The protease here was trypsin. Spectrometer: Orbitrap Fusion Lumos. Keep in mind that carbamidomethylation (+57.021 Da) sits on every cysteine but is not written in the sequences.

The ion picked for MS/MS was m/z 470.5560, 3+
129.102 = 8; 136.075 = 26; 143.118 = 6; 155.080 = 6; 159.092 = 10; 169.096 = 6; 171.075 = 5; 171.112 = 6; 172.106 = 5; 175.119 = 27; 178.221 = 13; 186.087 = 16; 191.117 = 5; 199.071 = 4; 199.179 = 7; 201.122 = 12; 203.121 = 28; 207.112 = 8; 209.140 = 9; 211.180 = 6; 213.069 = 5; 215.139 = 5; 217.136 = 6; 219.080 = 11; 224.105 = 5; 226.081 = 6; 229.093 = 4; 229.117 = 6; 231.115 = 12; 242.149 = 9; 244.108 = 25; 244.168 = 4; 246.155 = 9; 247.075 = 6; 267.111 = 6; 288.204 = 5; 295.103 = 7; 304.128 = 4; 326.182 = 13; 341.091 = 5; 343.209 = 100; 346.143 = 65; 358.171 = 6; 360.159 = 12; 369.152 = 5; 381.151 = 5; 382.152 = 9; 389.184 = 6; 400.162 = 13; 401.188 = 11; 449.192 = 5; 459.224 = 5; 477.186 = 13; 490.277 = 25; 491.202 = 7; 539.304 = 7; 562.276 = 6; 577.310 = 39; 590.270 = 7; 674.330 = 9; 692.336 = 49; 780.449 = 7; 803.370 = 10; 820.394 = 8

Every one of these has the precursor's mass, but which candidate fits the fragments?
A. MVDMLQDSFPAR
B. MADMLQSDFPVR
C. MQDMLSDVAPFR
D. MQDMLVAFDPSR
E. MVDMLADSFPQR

Best fit: A
Matched b and y ions stand at 12 for A, 1 for B, 2 for C, 2 for D and 6 for E.

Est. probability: 0.99
Fragment annotation: internal PA (169.096), y3^2+ (172.106), y1 (175.119), a2 (203.121), internal DM-CO (219.080), b2 (231.115), internal LQ (242.149), y2 (246.155), internal DM (247.075), y3-NH3 (326.182), y3 (343.209), b3 (346.143), internal DML (360.159), a4 (449.192), internal VDML (459.224), b4 (477.186), y4 (490.277), a5 (562.276), y5 (577.310), b5 (590.270), y6-H2O (674.330), y6 (692.336), y7-NH3 (803.370), y7 (820.394)